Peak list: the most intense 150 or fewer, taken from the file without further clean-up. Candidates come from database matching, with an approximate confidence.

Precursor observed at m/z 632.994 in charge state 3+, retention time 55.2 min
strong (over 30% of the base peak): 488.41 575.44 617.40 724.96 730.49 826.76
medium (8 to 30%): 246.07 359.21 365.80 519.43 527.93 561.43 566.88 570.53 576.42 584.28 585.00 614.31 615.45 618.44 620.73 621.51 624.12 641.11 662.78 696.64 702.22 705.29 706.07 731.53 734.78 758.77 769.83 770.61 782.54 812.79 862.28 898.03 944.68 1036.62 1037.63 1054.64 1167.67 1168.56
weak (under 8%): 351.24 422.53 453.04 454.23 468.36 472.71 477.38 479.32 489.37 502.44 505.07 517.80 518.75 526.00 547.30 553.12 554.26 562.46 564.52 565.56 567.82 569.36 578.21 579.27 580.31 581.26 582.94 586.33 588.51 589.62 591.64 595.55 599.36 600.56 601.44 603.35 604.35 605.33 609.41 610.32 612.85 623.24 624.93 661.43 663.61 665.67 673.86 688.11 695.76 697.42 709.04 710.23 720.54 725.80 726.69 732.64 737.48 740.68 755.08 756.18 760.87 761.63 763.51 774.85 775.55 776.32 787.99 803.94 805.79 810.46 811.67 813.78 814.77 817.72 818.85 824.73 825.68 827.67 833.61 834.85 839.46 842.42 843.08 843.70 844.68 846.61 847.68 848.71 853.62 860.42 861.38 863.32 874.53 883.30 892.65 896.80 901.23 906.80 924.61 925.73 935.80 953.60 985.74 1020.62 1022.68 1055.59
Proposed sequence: KGFDVNYETLIEEIAR
Estimated confidence: 0.99
Monoisotopic mass: 1895.9629 Da
Explained intensity: 45%
Cleavages seen: 11 of 15
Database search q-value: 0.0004
Protein match: Cytidylate kinase (cmk, P38493)
Location: 164-179
Marked peaks:
359.21: y3
365.80: y6^2+
488.41: y4
489.37: y4 iso1
527.93: b9^2+
547.30: b5
575.44: b10-H2O^2+
584.28: b10^2+
617.40: y5
618.44: y5 iso1
641.11: b11^2+
661.43: b6
696.64: b12-H2O^2+
705.29: b12^2+
724.96: y12^2+
730.49: y6
731.53: y6 iso1
769.83: b13^2+
826.76: b14^2+
862.28: b15^2+
944.68: y8
953.60: b8
1054.64: b9
1055.59: b9 iso1
1167.67: b10
1168.56: b10 iso1

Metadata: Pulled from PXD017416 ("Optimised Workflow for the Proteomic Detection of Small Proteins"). Organism: Bacillus subtilis subsp. subtilis str. 168. Proteins were subjected to digestion with trypsin. For these spectra the fragmentation method was CID. Fragment masses are of low resolution, good to about 0.5 m/z.